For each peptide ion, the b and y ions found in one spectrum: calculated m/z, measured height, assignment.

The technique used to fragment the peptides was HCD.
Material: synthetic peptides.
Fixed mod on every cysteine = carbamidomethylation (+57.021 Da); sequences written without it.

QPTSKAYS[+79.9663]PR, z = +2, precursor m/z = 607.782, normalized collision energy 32
  175.12[12%] (y1)
  226.12[3%] (b2)
  272.17[100%] (y2)
  439.17[7%] (y3)
  495.23[4%] (y8²⁺)
  673.27[13%] (y5)
  989.45[7%] (y8)

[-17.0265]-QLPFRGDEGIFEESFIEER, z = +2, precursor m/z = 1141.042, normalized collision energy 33
  175.12[90%] (y1)
  304.16[100%] (y2)
  322.18[10%] (b3)
  433.20[17%] (y3)
  546.29[10%] (y4)
  622.31[4%] (b11²⁺)
  625.35[23%] (b5)
  682.37[3%] (b6)
  686.83[2%] (b12²⁺)
  693.36[9%] (y5)
  780.39[42%] (y6)
  797.39[78%] (b7)
  906.92[3%] (y15²⁺)
  909.43[28%] (y7)
  926.44[28%] (b8)
  983.46[8%] (b9)
  1028.98[7%] (y17²⁺)
  1038.47[13%] (y8)
  1096.54[29%] (b10)
  1185.54[24%] (y9)
  1243.61[13%] (b11)
  1298.63[5%] (y10)
  1355.65[30%] (y11)
  1372.65[16%] (b12)
  1484.69[34%] (y12)
  1501.70[15%] (b13)
  1588.73[6%] (b14)
  1599.72[4%] (y13)
  1656.74[18%] (y14)
  1735.80[7%] (b15)
  1848.88[4%] (b16)
  1977.92[9%] (b17)

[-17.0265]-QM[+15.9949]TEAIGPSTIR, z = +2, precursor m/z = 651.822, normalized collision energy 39
  175.12[24%] (y1)
  259.07[24%] (b2)
  288.20[5%] (y2)
  360.12[24%] (b3)
  372.22[3%] (y7²⁺)
  389.25[2%] (y3)
  476.28[2%] (y4)
  489.16[11%] (b4)
  560.20[3%] (b5)
  573.34[17%] (y5)
  630.36[100%] (y6)
  743.44[33%] (y7)
  814.48[22%] (y8)
  943.52[4%] (y9)
  1044.57[3%] (y10)

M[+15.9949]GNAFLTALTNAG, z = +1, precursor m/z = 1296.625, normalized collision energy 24
  319.11[2%] (b3)
  362.17[2%] (y4)
  390.14[3%] (b4)
  475.25[3%] (y5)
  537.21[11%] (b5)
  546.29[3%] (y6)
  647.34[16%] (y7)
  650.30[28%] (b6)
  751.34[27%] (b7)
  760.42[14%] (y8)
  822.38[49%] (b8)
  907.49[17%] (y9)
  935.47[70%] (b9)
  978.53[3%] (y10)
  1036.51[45%] (b10)
  1150.56[23%] (b11)
  1221.59[100%] (b12)